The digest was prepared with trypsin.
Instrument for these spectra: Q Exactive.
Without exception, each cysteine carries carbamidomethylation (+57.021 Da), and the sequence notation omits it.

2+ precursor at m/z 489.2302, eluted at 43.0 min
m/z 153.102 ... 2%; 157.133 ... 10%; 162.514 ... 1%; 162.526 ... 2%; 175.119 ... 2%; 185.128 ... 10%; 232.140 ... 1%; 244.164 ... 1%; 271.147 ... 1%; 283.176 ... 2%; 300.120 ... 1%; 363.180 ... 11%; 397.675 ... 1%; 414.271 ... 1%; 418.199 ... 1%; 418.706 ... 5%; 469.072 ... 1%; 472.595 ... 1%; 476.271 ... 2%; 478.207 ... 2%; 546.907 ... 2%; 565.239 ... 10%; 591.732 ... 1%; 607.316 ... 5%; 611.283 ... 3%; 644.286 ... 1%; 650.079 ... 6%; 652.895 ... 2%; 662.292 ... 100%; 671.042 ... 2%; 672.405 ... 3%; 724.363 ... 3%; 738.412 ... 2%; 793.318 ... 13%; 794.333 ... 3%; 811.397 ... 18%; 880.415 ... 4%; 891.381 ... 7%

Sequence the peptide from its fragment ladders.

The precursor m/z of 489.2302 at charge 2+ translates to a neutral mass of 976.446 Da.

y ladder (C-terminus first), start = water + proton (19.018):
y1 175.119: +156.101 = R
y2 232.140: +57.021 = G
y3 363.180: +131.040 = M
y4 478.207: +115.027 = D
y5 565.239: +87.032 = S
y6 662.292: +97.053 = P
Last y -> MH+ (whole peptide): 315.16 = residues left unassigned

That gives <315.16>PSDMGR; these steps do not settle the rest.

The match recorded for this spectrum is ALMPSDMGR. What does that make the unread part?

ALM weighs 315.162, for the gap of 315.16.
Its calculated mass is 976.447 Da, and the precursor gives 976.446.

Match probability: 99%
Peaks accounted for:
157.133 a2
175.119 y1
185.128 b2
232.140 y2
300.120 PSD internal
363.180 y3
478.207 y4
565.239 y5
644.286 y6-H2O
662.292 y6